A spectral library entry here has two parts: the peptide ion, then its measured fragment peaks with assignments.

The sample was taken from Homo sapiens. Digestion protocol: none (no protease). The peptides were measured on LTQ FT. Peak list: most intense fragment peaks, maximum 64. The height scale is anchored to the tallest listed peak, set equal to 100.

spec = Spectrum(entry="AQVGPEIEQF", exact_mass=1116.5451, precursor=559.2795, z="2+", productMz=[120.080,129.066,129.102,132.102,133.086,136.062,136.076,166.086,169.060,173.128,182.081,186.087,200.103,227.102,229.118,231.097,240.098,243.134,258.108,276.134,277.118,284.124,294.145,315.089,329.084,343.096,343.133,353.777,356.194,365.143,367.138,367.197,390.177,395.191,418.208,469.595,479.206,479.245,484.269,526.251,534.541,541.206,582.289,585.227,610.433,619.134,624.638,631.328,632.486,632.781,646.659,648.853,649.917,695.373,697.768,716.472,734.489,750.341,762.367,768.375,769.633,824.412,857.776,1098.622], intensity=[100.0,14.6,32.1,14.8,29.0,24.5,36.2,56.9,18.7,16.1,13.0,17.8,44.6,17.3,11.2,14.0,32.4,18.4,24.3,25.8,37.2,18.5,28.8,11.3,66.4,11.4,17.0,11.7,11.3,15.0,24.1,20.3,21.0,19.0,19.3,11.7,26.1,22.4,12.0,16.8,12.9,27.5,27.8,13.2,15.6,16.0,18.0,28.1,12.4,14.7,16.2,18.5,16.4,37.7,20.4,18.2,12.3,24.6,20.0,16.0,16.2,18.3,16.1,81.2], annotation=["F immonium","","","","","","","y1","","","","","b2","","","","","","","y2-H2O","y2-NH3","int. GPE","y2","","","","","","b4","","","","","","","","","","","","","","b6","","","","","","","","","","","b7","","","","","y6","","","b8","",""])
Confidence: 0.99

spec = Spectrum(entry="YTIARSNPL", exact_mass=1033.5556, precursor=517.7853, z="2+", productMz=[111.044,120.081,129.102,130.050,132.102,133.086,136.075,141.066,147.076,156.074,159.076,178.115,187.071,192.101,199.181,216.098,217.082,221.083,225.043,229.154,234.108,237.123,247.107,248.160,261.133,263.139,265.118,288.151,305.159,309.132,326.170,350.190,353.216,360.191,363.165,394.214,397.184,403.166,447.197,452.255,456.252,477.290,487.244,494.782,499.285,500.278,508.780,523.265,586.328,611.316,643.350,657.368,671.384,770.450,789.388,806.416,809.361,818.456,847.494,865.029,871.498,878.623,922.444,1034.601], intensity=[4.0,3.5,5.7,2.6,3.0,18.2,12.7,2.5,2.6,3.9,4.0,2.5,2.5,7.5,7.6,11.6,2.6,6.7,2.5,13.7,2.6,11.3,3.3,4.6,5.9,3.3,7.9,2.3,3.5,9.2,2.6,3.7,4.9,2.7,4.5,3.8,3.3,2.3,2.6,2.6,5.3,2.8,3.9,2.3,2.6,100.0,4.0,10.1,5.0,11.7,3.1,16.9,18.6,41.9,4.3,29.3,9.2,6.4,2.6,2.1,15.4,2.6,2.8,25.8], annotation=["","","","","y1","","Y immonium","","","","","","","","","","","","","y2","","a2","b2-H2O","","","","b2","","","","y3-NH3","","","b3-H2O","","","","","","","","","","","","","parent-H2O 2+","","y5","","","y6","","y7","b7-NH3","b7","","","","","y8","","",""])
Confidence: 0.99